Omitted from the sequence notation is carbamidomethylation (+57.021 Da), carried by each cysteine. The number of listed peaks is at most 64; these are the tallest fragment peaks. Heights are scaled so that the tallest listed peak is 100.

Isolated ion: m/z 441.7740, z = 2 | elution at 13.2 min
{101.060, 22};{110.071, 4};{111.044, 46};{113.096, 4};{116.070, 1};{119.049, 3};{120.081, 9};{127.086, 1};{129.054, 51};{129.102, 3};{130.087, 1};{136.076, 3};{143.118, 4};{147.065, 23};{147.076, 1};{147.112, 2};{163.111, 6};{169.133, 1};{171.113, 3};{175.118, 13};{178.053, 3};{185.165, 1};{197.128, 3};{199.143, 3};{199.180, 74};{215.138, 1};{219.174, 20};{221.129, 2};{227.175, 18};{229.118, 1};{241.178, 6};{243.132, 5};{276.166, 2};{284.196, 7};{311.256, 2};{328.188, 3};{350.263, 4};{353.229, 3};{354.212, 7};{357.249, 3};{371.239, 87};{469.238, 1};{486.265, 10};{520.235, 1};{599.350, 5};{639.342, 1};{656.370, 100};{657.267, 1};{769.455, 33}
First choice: ILGLDPVR (prob. 99%)
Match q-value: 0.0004; Protein: S5 DRBM domain-containing protein (DDB_G0293090, Q54CA5); Species: Dictyostelium discoideum
Peak identities: LG-CO internal at 143.118, PV-CO internal at 169.133, LG internal at 171.113, y1 at 175.118, PV internal at 197.128, a2 at 199.180, b2 at 227.175, LD internal at 229.118, b3 at 284.196, y3-H2O at 353.229, y3-NH3 at 354.212, y3 at 371.239, y4-NH3 at 469.238, y4 at 486.265, y5 at 599.350, y6-NH3 at 639.342, y6 at 656.370, y7 at 769.455

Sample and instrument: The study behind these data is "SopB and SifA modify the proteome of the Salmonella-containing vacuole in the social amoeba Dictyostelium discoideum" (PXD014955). Species in the dataset: Dictyostelium discoideum and Salmonella enterica subsp. enterica serovar Typhimurium str. 14028S. Experimental condition: fraction: gel slice 3. The enzyme used for digestion was trypsin. How were the spectra acquired? On Q Exactive, using HCD.